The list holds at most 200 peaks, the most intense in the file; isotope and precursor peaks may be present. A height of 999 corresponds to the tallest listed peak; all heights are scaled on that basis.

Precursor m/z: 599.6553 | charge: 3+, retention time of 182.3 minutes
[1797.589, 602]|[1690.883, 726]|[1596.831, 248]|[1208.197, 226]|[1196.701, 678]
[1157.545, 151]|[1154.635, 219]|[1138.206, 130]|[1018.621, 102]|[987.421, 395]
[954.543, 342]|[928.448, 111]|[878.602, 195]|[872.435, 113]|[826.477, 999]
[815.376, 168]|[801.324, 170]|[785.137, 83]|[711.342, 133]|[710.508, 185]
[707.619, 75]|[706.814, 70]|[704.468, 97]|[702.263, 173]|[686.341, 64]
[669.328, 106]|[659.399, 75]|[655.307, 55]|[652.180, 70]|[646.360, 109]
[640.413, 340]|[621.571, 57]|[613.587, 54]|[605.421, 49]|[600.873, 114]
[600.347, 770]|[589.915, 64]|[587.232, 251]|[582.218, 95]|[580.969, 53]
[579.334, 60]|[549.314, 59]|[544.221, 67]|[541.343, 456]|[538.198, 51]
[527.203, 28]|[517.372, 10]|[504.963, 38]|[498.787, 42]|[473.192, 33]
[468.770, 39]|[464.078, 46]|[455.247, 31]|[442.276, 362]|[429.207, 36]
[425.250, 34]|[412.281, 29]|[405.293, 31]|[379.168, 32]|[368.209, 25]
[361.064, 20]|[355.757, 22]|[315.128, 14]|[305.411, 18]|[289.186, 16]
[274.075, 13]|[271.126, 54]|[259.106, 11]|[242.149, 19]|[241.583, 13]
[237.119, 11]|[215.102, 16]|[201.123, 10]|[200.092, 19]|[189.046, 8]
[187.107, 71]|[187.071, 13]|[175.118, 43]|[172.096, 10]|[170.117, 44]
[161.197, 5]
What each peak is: 175.118 (y1+ +R); 442.276 (y4+ +GPL); 541.343 (y5+ +V); 640.413 (y6+ +V); 826.477 (y8+ +GE); 954.543 (y9+ +Q); 215.102 (b2+ +DV); 473.192 (b5+ +SNG); 1157.545 (b12+); 425.250 (y4-NH3+); 468.770 (y9-H2O++); 527.203 (b6-NH3+); 187.107 (a2+); 315.128 (internal QGE)
Proposed peptide: DVSNGAVSIQGEVVGPLR - 99%
Modified residues: none
Chemical formula: C76H129N23O27
Mass error: +0.7 ppm
Source protein: Peptidase M6-like domain-containing protein (LOC112292752, A9TDY7)
Precursor neutral mass: 1795.944 Da
Order taken from the database: D1-V2, S3-G5, A6-I9, G11-E12, G15-L17

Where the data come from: The sample was taken from Physcomitrium patens. Digested with trypsin. Instrument = LTQ Orbitrap Velos.